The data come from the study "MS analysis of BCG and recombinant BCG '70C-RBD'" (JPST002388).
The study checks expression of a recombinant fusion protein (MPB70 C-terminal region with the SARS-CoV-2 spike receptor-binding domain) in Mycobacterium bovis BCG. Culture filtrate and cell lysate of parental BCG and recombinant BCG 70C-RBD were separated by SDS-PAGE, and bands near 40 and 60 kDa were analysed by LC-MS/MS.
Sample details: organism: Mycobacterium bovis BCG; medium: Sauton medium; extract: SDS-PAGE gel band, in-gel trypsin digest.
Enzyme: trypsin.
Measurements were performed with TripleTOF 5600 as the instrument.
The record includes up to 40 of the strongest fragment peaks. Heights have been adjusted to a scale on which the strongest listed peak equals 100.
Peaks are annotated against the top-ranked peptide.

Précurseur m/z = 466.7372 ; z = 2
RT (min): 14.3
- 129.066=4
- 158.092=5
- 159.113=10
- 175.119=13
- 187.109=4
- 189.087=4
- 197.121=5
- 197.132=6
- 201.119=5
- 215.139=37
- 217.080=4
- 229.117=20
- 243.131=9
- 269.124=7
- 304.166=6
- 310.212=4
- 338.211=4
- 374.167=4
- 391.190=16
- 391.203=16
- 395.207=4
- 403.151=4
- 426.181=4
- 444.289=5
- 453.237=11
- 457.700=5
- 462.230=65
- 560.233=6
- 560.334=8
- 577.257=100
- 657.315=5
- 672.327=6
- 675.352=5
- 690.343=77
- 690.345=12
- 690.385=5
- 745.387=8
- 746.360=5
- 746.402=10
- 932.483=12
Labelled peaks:
- 175.119: y1 +R
- 304.166: y2 +E
- 391.190: y3 +S
- 462.230: y4 +A
- 577.257: y5 +D
- 690.343: y6 +L
- 243.131: b2 +EI
- 158.092: y1-NH3
- 374.167: y3-NH3
- 560.233: y5-NH3
- 672.327: y6-H2O
- 338.211: b3-H2O
- 453.237: b4-H2O
- 215.139: a2
- 189.087: internal-SE-CO
- 217.080: internal-SE
- 229.117: internal-LD
Interpretation: EILDASER
Assignment confidence: 0.99
Chemical formula: C38H65N11O16; Error: -1.3 ppm; Matched intensity: 72%; Bond coverage: 6 of 7; Neutral mass: 931.460 Da